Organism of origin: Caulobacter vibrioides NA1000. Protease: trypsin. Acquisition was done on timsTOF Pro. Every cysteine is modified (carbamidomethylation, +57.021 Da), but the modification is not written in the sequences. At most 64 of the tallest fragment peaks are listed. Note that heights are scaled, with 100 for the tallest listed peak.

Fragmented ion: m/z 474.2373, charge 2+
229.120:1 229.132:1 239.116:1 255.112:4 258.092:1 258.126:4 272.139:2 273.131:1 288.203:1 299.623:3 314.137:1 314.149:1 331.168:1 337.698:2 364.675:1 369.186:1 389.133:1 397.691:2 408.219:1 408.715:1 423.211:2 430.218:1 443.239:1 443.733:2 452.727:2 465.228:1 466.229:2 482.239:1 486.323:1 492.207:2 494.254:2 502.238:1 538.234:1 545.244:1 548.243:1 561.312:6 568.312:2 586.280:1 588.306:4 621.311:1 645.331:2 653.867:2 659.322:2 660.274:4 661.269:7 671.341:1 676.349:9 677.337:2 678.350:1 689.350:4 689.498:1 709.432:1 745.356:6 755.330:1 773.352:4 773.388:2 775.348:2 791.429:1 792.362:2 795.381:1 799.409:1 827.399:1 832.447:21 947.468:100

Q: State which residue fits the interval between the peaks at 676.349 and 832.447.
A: The step is 156.098; arginine (R) has residue mass 156.101 and matches it.

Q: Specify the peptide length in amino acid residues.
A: The peptide has 7 residues.

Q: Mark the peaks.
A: y2 +LR 288.203, y4 +SW 561.312, y5 +D 676.349, y6 +R 832.447, b2 +DR 272.139, b5 +DSW 660.274, b6 +L 773.352, y5-NH3 659.322, y6-NH3 2+ 408.219, b2-NH3 255.112, parent-H2O 2+ 465.228, parent 947.468, int RDSW 545.244

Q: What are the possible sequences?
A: DRDSWLR
Confidence in the match: high, 95%